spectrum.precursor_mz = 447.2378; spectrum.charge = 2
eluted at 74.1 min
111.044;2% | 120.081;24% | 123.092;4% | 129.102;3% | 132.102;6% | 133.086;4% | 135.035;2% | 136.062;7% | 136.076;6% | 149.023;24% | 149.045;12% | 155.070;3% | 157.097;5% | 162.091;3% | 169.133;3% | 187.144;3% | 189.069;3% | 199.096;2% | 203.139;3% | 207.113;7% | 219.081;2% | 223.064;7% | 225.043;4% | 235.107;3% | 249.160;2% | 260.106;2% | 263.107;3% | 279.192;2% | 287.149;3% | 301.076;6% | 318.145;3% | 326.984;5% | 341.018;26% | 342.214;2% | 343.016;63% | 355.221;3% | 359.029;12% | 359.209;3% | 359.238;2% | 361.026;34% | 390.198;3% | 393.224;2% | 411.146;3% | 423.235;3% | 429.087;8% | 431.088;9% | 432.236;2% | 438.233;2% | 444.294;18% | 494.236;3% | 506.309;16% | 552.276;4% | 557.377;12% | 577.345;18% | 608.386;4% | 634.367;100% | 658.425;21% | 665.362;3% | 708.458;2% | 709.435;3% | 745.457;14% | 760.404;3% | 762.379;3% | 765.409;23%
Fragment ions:
| m/z | ion |
|---|---|
| 634.367 | y6 |
| 120.081 | imm(F) |
| 765.409 | y7 |
| 577.345 | y5 |
| 506.309 | y4 |
| 132.102 | y1 |
| 762.379 | b8 |
| 203.139 | y2 |
| 342.214 | y3-NH3 |
| 432.236 | internal GAFR |
| 260.106 | b3 |
| 438.233 | prec-H2O^2+ |
| 359.238 | y3 |
Suggested sequence: GAMGAFRAL
Confidence in the match: confident
Not ruled out: none in contention
Formula: C39H64N12O10S
Mass error: +2.4 ppm
Backbone bonds with an ion: 7 of 8
Neutral mass: 892.461 Da
Residues the ladder does not order: G1-A2

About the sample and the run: Organism(s): Homo sapiens. Sample details: material: primary tumor tissue (colon); clinical group: colorectal adenocarcinoma; extract: HLA class I peptides (W6/32 immunoprecipitation). No protease was added before measurement. MS used: Orbitrap Ascend.